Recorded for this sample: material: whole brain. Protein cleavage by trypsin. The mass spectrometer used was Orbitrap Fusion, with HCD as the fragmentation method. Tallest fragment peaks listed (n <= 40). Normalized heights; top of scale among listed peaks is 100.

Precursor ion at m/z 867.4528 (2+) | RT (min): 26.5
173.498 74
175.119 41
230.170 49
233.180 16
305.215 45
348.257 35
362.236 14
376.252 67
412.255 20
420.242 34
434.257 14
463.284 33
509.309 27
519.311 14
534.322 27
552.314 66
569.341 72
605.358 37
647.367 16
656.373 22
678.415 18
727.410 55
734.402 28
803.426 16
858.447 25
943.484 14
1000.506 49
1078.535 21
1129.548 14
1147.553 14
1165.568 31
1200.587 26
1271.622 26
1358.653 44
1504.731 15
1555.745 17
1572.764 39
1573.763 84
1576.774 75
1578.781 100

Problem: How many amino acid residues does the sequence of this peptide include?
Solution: The peptide has 15 residues.

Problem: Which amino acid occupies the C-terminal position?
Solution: Arginine (R)

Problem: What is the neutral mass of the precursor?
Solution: 1732.891 Da; that is (m/z − 1.00728) times 2.

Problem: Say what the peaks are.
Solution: 175.119 [y(1)], 305.215 [whole tag], 348.257 [a(1)], 376.252 [b(1)], 463.284 [b(2)], 534.322 [b(3)], 552.314 [y(5)-NH3], 569.341 [y(5)], 605.358 [b(4)], 656.373 [y(6)], 727.410 [y(7)], 734.402 [b(5)], 858.447 [p-H2O 2+], 943.484 [y(9)], 1000.506 [y(10)], 1078.535 [b(9)], 1129.548 [y(11)], 1147.553 [b(10)-H2O], 1165.568 [b(10)], 1200.587 [y(12)], 1271.622 [y(13)], 1358.653 [y(14)]

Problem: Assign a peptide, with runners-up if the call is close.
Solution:
1. (tmtpro)-ASAAEGSEASPPSLR (0.99)